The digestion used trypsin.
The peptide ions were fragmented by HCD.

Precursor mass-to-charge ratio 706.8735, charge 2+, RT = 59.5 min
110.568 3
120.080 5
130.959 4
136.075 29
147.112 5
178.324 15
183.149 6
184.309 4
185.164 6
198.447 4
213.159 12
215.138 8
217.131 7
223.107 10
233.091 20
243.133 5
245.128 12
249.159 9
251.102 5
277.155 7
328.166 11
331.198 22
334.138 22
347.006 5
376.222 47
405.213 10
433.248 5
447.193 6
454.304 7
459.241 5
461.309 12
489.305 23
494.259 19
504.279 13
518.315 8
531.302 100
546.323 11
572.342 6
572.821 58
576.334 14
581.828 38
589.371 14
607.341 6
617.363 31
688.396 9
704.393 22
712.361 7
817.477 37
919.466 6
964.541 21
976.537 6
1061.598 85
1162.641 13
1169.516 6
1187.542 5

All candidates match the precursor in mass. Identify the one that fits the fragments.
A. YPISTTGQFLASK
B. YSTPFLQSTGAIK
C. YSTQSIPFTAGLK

B, which is YSTPFLQSTGAIK. Matched ions (b and y): 1 for A, 11 for B and 7 for C.

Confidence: very high, 99%
Ions assigned:
immonium F 120.08
immonium Y 136.08
y1 147.11
int(PF-CO) 217.13
a2 223.11
b2-H2O 233.09
int(PF) 245.13
b2 251.10
b3-H2O 334.14
y5 489.31
y10 2+ 531.30
y11-H2O 2+ 572.82
y6 576.33
y11 2+ 581.83
y7 704.39
y8 817.48
y9 964.54
y10 1061.60
y11 1162.64